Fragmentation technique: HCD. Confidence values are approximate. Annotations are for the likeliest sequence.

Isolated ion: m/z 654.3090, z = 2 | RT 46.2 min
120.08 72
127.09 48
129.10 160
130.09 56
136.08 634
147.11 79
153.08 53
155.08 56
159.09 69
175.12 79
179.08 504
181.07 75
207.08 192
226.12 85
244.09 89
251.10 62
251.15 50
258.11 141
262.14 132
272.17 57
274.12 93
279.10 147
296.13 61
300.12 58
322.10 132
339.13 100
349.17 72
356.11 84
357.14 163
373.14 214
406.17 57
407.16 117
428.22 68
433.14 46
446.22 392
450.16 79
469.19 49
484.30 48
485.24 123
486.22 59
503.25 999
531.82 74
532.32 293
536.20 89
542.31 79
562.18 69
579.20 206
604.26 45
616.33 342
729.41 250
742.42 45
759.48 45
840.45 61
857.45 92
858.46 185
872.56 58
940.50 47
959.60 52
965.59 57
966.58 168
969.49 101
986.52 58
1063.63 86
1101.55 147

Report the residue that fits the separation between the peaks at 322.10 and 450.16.
Peak-to-peak difference 128.06; matches glutamine (Q), residue mass 128.06.

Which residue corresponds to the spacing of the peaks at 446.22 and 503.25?
Here the gap is 57.03, a match for glycine (G) with its residue mass of 57.02.

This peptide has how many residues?
11 residues long.

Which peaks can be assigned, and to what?
127.09 (int. GP-CO), 129.10 (y1-H2O+), 130.09 (y1-NH3+), 136.08 (imm. Y), 147.11 (y1+), 155.08 (int. GP), 179.08 (a1+), 207.08 (b1+), 244.09 (int. DQ), 258.11 (int. QE), 262.14 (y2+), 300.12 (int. PSD), 322.10 (b2+), 349.17 (y3+), 357.14 (int. GPSD), 373.14 (int. DQE), 428.22 (y4-H2O+), 433.14 (b3-NH3+), 446.22 (y4+), 450.16 (b3+), 485.24 (y5-H2O+), 486.22 (y5-NH3+), 503.25 (y5+), 562.18 (b4-NH3+), 579.20 (b4+), 616.33 (y6+), 729.41 (y7+), 840.45 (y8-H2O+), 858.46 (y8+), 969.49 (y9-NH3+), 986.52 (y9+), 1101.55 (y10+)

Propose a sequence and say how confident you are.
[+43.0058]-YDQELLGPSDK
Confidence: confident

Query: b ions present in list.
b1, b2, b3 and b4.